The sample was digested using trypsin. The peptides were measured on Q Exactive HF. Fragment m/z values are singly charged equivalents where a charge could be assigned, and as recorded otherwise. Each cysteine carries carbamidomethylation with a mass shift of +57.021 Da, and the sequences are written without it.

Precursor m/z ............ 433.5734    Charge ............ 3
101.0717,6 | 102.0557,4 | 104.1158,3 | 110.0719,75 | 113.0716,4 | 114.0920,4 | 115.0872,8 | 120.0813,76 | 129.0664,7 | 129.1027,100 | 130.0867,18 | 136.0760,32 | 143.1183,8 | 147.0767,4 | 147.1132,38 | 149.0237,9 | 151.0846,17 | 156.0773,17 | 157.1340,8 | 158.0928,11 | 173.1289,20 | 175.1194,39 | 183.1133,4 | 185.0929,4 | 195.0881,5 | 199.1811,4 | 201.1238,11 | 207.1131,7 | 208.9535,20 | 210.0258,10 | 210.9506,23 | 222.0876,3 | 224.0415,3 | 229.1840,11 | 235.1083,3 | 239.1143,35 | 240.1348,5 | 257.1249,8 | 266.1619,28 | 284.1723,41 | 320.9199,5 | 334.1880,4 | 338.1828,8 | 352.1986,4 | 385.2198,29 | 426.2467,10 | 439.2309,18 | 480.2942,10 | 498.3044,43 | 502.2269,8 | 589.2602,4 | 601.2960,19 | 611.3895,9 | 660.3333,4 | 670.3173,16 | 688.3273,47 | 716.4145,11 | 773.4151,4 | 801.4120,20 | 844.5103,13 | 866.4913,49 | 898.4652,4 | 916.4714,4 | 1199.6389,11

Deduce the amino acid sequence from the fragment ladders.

With m/z 433.5734 and charge 3+, the precursor has a neutral mass of 1297.698 Da.

y fragments, read from the C-terminus, starting with one water and one proton (19.018):
y1 147.1132: +128.0954 = K
y2 284.1723: +137.0591 = H
y3 385.2198: +101.0475 = T
y4 498.3044: +113.0846 = L/I
y5 611.3895: +113.0851 = L/I
y ion 1199.6389: +588.2494 = an unassigned stretch
Difference between MH+ and the last y ion: 99.07 = V

The b-ion series, read from the N-terminus, with a start of 1.007 (one proton):
b2 201.1238: +200.1165 = tentatively L/I + S, or T + V, order unknown
b ion 601.2960: +400.1722 = an unassigned stretch
b ion 688.3273: +87.0313 = S
b ion 801.4120: +113.0847 = L/I

Given the precursor mass, the b ion at 201.1238 and the y ion at 1199.6389 break bonds that are 101.05 apart: T

These steps get as far as VT[400.1722]SLLTHK, leaving the gaps open. L stands for leucine or isoleucine, which have the same mass.

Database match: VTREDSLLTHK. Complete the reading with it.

RED weighs 400.171, for the gap of 400.1722.
Calculated mass 1297.699 Da; observed 1297.698 Da.

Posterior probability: 0.99
Fragment matches: y(1)-H2O (129.1027); H immonium (110.0719); b(6) (688.3273); y(4) (498.3044); y(2) (284.1723); y(1) (147.1132); y(3) (385.2198); y(2)-H2O (266.1619); b(7) (801.4120); a(2) (173.1289); b(5) (601.2960); y(1)-NH3 (130.0867); b(6)-H2O (670.3173); b(2) (201.1238); y(10) (1199.6389); y(4)-H2O (480.2942); y(5) (611.3895); TRED internal (502.2269); a(6) (660.3333); LTH-H2O internal (334.1880); b(2)-H2O (183.1133); E immonium (102.0557); LTH internal (352.1986); a(7) (773.4151)